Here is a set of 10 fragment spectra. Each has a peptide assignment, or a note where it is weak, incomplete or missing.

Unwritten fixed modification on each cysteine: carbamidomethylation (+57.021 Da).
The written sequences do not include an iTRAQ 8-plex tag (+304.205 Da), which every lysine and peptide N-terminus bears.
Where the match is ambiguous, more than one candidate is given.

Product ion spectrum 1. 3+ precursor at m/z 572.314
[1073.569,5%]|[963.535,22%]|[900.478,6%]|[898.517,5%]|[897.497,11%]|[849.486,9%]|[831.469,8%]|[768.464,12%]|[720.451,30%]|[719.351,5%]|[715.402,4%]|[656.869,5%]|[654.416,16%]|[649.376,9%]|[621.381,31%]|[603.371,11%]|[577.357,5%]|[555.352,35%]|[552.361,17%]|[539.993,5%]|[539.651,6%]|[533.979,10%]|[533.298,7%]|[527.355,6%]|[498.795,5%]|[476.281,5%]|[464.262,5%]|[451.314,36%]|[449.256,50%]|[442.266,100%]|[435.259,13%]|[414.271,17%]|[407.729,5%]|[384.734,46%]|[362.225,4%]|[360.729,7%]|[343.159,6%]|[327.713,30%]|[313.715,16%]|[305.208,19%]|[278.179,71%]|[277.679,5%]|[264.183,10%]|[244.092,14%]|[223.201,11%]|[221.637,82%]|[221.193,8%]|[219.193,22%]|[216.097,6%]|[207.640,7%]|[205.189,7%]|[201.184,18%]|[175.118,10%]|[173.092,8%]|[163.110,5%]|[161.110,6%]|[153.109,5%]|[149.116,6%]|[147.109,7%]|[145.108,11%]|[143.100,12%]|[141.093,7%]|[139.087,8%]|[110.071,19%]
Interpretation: HLVNEVS[Phospho]TK
Confidence: 99%
Fragment annotation:
451.314,y1+
552.361,y2+
719.351,y3+
442.266,b1+
221.637,b1++
555.352,b2+
278.179,b2++
654.416,b3+
327.713,b3++
768.464,b4+
384.734,b4++
897.497,b5+
449.256,b5++
498.795,b6++
621.381,y3-H3PO4+
720.451,y4-H3PO4+
360.729,y4-H3PO4++
849.486,y5-H3PO4+
963.535,y6-H3PO4+
533.298,b7-H3PO4++
414.271,a1+
527.355,a2+
539.651,prec-H3PO4+++
216.097,int(NE-CO)
244.092,int(NE)
343.159,int(VNE)
110.071,H immonium
305.208,cleaved tag

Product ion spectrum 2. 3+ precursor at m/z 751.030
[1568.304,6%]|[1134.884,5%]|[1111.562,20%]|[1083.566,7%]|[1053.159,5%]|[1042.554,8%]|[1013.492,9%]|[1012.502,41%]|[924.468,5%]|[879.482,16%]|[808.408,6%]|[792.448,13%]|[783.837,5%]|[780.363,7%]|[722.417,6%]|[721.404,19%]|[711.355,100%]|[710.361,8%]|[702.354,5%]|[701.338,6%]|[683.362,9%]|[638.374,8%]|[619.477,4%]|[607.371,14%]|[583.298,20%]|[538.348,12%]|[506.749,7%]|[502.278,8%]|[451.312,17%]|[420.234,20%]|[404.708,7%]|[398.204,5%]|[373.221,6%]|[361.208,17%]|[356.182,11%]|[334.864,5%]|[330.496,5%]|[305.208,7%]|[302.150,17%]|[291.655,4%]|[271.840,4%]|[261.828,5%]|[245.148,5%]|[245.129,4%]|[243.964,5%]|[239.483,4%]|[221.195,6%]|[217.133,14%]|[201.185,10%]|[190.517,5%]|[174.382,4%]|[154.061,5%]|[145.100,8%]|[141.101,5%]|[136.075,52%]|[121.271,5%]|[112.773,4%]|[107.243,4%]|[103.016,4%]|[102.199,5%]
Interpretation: DYQPFGVYSANS[Phospho]SK
Confidence: 98%
Fragment annotation:
451.312,y1+
538.348,y2+
420.234,b1+
583.298,b2+
711.355,b3+
808.408,b4+
1012.502,b6+
1111.562,b7+
607.371,y3-H3PO4+
721.404,y4-H3PO4+
361.208,y4-H3PO4++
792.448,y5-H3PO4+
879.482,y6-H3PO4+
1042.554,y7-H3PO4+
683.362,a3+
1083.566,a7+
302.150,int(PFG)
136.075,Y immonium
305.208,cleaved tag

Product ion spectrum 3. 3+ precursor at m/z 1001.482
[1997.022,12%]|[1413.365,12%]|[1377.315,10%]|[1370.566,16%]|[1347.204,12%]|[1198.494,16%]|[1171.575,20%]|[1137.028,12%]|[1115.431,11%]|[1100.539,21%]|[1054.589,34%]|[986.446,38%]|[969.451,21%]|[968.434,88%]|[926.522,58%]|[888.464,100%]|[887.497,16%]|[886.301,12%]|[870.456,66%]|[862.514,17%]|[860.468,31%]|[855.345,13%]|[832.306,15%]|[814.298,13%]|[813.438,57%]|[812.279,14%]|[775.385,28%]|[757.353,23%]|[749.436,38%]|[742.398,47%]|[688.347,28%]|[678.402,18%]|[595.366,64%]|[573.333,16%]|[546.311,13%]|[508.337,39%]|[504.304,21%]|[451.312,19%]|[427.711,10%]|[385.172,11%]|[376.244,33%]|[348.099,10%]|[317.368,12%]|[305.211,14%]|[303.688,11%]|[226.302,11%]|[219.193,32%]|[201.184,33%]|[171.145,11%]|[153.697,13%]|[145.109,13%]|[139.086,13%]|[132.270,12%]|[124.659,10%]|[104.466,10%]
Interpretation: AQS[Phospho]DSIPDATSGM[Oxidation]SSLQLAM[Oxidation]SGK
Confidence: 99%
Fragment annotation:
451.312,y1+
508.337,y2+
595.366,y3+
742.398,y4+
813.438,y5+
926.522,y6+
1054.589,y7+
376.244,b1+
504.304,b2+
986.446,b6+
678.402,y4-CH4SO+
749.436,y5-CH4SO+
573.333,b3-H3PO4+
688.347,b4-H3PO4+
775.385,b5-H3PO4+
855.345,b5-H2O+
888.464,b6-H3PO4+
968.434,b6-H2O+
1100.539,b8-H3PO4+
1171.575,b9-H3PO4+
305.211,cleaved tag

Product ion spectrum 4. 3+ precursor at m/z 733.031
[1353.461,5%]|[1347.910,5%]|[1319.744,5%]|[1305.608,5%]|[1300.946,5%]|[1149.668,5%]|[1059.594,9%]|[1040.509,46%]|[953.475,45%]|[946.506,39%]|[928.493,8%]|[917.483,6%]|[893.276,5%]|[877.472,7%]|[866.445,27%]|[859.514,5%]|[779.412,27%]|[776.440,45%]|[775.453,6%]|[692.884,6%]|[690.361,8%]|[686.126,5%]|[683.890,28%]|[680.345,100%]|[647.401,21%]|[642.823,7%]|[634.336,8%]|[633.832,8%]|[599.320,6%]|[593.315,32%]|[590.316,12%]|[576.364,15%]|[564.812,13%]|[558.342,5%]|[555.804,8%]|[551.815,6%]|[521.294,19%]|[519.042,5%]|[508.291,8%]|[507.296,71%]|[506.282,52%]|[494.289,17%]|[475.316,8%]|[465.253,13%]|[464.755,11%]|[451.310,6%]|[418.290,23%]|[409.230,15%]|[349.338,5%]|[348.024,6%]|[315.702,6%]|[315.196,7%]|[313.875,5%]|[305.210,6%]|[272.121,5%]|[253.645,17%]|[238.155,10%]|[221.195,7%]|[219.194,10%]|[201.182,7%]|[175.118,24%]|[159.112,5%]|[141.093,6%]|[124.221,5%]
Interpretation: LGTAETS[Phospho]LSSSVSSPPHR
Confidence: 80%
Other possibilities: LGTAET[Phospho]SLSSSVSSPPHR (confidence 20%)
Fragment annotation for the leading candidate:
175.118,y1+
409.230,y3+
506.282,y4+
253.645,y4++
593.315,y5+
680.345,y6+
779.412,y7+
866.445,y8+
953.475,y9+
1040.509,y10+
418.290,b1+
475.316,b2+
576.364,b3+
647.401,b4+
776.440,b5+
946.506,b7-H3PO4+
1059.594,b8-H3PO4+
272.121,int(SSP)
305.210,cleaved tag

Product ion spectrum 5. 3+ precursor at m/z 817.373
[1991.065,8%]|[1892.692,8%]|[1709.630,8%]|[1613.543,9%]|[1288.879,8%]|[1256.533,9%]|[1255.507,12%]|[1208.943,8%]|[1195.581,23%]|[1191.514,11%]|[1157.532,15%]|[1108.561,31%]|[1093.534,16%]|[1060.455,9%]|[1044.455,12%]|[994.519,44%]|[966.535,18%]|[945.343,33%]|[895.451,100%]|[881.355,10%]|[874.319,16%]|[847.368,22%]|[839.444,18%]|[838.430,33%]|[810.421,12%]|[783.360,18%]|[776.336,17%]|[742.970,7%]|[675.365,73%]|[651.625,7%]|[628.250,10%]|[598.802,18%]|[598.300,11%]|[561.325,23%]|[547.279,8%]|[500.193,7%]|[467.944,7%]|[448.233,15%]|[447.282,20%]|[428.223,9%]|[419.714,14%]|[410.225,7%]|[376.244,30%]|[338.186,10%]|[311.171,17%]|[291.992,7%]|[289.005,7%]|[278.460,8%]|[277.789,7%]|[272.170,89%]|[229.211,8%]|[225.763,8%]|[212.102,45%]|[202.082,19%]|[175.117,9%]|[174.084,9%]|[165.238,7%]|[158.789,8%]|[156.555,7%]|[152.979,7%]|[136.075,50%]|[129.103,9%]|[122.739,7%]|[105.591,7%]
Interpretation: AANNYGVNSPNVASNM[Oxidation]SS[Phospho]PR
Confidence: 85%
Other possibilities: AANNYGVNSPNVASNM[Oxidation]S[Phospho]SPR (confidence 10%)
Fragment annotation for the leading candidate:
175.117,y1+
272.170,y2+
945.343,y8+
1255.507,y11+
628.250,y11++
376.244,b1+
447.282,b2+
561.325,b3+
675.365,b4+
838.430,b5+
895.451,b6+
994.519,b7+
1108.561,b8+
1195.581,b9+
428.223,y4-H3PO4+
776.336,y7-H3PO4+
847.368,y8-H3PO4+
1157.532,y11-H3PO4+
1191.514,y11-CH4SO+
202.082,int(NS)
212.102,int(PN)
311.171,int(PNV)
136.075,Y immonium

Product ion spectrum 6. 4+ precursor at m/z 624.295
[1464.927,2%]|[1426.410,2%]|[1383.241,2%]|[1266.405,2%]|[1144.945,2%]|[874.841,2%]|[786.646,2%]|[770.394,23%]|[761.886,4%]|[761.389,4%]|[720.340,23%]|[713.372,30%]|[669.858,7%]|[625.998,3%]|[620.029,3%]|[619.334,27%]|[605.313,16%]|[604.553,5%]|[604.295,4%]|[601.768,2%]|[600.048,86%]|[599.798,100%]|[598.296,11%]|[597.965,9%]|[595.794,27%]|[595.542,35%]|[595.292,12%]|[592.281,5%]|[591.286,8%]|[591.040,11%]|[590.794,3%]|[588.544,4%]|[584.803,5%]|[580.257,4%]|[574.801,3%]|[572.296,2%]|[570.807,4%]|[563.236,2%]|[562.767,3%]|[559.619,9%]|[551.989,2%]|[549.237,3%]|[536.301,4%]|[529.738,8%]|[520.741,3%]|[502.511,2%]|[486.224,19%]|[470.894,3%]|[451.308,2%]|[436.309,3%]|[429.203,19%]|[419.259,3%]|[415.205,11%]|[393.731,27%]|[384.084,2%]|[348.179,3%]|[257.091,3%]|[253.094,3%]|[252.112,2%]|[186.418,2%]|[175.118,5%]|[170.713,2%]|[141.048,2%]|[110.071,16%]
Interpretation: NADDHNSTPS[Phospho]IGDVNELRR
Confidence: 98%
Fragment annotation:
175.118,y1+
393.731,y6++
536.301,y9++
592.281,y15+++
419.259,b1+
605.313,b3+
720.340,b4+
429.203,b5++
486.224,b6++
529.738,b7++
580.257,b8++
570.807,y10-H3PO4++
619.334,y11-H3PO4++
669.858,y12-H3PO4++
713.372,y13-H3PO4++
770.394,y14-H3PO4++
520.741,b7-H2O++
599.798,prec-H3PO4++++
620.029,prec-NH3++++
110.071,H immonium
600.048,prec-H3PO4++++ isotope

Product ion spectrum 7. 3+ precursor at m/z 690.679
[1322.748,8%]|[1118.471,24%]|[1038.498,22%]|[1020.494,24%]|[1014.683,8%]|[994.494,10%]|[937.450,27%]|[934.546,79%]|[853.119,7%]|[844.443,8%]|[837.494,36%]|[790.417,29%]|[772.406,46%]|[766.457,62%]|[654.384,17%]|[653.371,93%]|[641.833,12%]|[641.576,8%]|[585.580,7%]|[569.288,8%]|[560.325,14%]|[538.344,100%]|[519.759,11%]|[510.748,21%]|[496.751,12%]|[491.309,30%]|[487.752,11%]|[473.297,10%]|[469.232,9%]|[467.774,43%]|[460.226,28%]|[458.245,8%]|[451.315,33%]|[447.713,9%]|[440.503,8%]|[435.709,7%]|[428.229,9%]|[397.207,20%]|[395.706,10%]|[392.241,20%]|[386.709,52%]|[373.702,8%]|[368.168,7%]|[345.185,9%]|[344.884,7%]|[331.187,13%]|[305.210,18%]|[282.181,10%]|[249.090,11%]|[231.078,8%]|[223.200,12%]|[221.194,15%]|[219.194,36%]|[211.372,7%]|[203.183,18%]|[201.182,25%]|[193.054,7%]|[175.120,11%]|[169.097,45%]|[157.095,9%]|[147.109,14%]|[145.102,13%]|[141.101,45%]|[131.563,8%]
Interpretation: SVS[Phospho]ETM[Oxidation]TPALDSK
Confidence: 90%
Other possibilities: SVSET[Phospho]M[Oxidation]TPALDSK (confidence 10%)
Fragment annotation for the leading candidate:
451.315,y1+
538.344,y2+
653.371,y3+
766.457,y4+
837.494,y5+
934.546,y6+
467.774,y6++
392.241,b1+
491.309,b2+
473.297,b2-H2O+
560.325,b3-H3PO4+
790.417,b5-H3PO4+
937.450,b6-H3PO4+
1038.498,b7-H3PO4+
1118.471,b7-H2O+
141.101,int(PA-CO)
169.097,int(PA)
231.078,int(TM[Oxidation]-H2O)
249.090,int(TM[Oxidation])
282.181,int(PAL)
397.207,int(PALD)
305.210,cleaved tag

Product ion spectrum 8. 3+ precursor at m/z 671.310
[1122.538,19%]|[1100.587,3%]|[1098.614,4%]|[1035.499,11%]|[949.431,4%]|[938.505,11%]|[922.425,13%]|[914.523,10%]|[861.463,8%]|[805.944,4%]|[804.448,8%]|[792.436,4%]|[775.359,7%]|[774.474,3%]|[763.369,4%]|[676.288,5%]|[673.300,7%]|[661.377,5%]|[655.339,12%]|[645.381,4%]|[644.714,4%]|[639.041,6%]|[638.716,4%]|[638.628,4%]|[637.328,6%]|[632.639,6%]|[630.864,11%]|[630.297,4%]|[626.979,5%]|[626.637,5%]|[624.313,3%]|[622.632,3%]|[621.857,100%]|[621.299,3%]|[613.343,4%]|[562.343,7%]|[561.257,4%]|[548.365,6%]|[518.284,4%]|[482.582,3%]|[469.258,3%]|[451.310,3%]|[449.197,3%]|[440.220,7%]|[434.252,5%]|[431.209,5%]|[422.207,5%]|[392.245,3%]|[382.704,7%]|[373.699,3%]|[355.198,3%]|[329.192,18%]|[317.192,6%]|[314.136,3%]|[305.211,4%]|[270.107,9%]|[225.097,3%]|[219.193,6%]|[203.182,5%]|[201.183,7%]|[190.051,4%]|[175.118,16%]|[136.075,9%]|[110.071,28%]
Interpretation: GSS[Phospho]HHSLFVDEDAAR
Confidence: 65%
Other possibilities: GS[Phospho]SHHSLFVDEDAAR (confidence 30%)
Fragment annotation for the leading candidate:
175.118,y1+
317.192,y3+
561.257,y5+
676.288,y6+
775.359,y7+
922.425,y8+
1035.499,y9+
1122.538,y10+
630.297,y11++
621.299,y11-H2O++
518.284,b3-H3PO4+
655.339,b4-H3PO4+
440.220,b6-H3PO4++
110.071,H immonium
305.211,cleaved tag

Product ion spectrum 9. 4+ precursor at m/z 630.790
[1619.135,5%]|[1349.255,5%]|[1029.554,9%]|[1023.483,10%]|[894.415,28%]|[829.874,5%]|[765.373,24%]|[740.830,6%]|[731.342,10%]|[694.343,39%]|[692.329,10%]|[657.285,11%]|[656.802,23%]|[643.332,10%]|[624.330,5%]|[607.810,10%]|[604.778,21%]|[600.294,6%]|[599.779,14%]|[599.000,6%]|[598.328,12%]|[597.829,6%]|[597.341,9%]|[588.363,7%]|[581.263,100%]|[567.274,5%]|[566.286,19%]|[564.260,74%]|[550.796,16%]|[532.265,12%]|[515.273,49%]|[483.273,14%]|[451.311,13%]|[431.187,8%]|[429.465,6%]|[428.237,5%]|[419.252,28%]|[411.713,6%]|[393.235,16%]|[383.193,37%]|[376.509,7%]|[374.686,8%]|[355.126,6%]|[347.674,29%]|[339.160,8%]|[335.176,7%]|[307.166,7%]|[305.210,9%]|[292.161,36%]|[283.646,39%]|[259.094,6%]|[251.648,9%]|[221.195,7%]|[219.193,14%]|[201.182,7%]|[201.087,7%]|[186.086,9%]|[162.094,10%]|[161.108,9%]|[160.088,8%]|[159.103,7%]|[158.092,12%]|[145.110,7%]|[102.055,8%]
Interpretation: NM[Oxidation]QAEENANAPM[Oxidation]S[Phospho]AGHK
Confidence: 99%
Fragment annotation:
451.311,y1+
588.363,y2+
564.260,y7++
376.509,y7+++
599.779,y8++
656.802,y9++
692.329,y10++
419.252,b1+
566.286,b2+
694.343,b3+
765.373,b4+
894.415,b5+
393.235,y5-H3PO4++
1029.554,y7-H3PO4+
515.273,y7-H3PO4++
532.265,y7-CH4SO++
550.796,y8-H3PO4++
607.810,y9-H3PO4++
643.332,y10-H3PO4++
740.830,y11-NH3++
158.092,int(NA-CO)
186.086,int(NA)
201.087,int(AE)
102.055,E immonium
305.210,cleaved tag

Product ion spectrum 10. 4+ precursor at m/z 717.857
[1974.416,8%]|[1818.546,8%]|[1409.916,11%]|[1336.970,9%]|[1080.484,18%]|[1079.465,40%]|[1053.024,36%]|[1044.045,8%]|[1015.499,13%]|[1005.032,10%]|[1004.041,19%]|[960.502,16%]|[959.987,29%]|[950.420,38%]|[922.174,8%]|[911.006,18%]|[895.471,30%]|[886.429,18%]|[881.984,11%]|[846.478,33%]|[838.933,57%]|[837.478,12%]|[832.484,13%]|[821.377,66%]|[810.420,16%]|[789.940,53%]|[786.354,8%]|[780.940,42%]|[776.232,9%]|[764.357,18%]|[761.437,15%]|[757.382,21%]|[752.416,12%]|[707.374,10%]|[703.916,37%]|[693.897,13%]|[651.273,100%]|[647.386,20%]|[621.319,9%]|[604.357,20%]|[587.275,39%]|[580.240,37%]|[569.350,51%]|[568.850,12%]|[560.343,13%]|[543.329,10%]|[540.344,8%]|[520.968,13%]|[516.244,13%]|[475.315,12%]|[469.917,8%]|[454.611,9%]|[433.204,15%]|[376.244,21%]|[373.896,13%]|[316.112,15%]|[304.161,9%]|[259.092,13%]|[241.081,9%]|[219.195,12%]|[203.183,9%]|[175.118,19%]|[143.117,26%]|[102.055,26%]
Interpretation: AVETKSS[Phospho]IDGIEEGLAM[Oxidation]EER
Confidence: 55%
Other possibilities: AVETKS[Phospho]SIDGIEEGLAM[Oxidation]EER (confidence 30%); AVET[Phospho]KSSIDGIEEGLAM[Oxidation]EER (confidence 15%)
Fragment annotation for the leading candidate:
175.118,y1+
304.161,y2+
433.204,y3+
580.240,y4+
651.273,y5+
764.357,y6+
821.377,y7+
950.420,y8+
1079.465,y9+
376.244,b1+
475.315,b2+
604.357,b3+
569.350,b5++
810.420,b9++
838.933,b10++
895.471,b11++
959.987,b12++
1053.024,b14++
587.275,y5-CH4SO+
757.382,y7-CH4SO+
560.343,b5-H2O++
647.386,b7-H3PO4++
703.916,b8-H3PO4++
761.437,b9-H3PO4++
789.940,b10-H3PO4++
846.478,b11-H3PO4++
911.006,b12-H3PO4++
1015.499,b13-H2O++
1004.041,b14-H3PO4++
1044.045,b14-H2O++
241.081,int(EE-H2O)
259.092,int(EE)
316.112,int(EEG)
102.055,E immonium

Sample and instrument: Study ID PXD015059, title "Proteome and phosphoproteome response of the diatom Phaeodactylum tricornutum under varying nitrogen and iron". Taxonomy: Phaeodactylum tricornutum. Enzymatic digestion was performed using trypsin. The instrument in this experiment was LTQ Orbitrap Velos.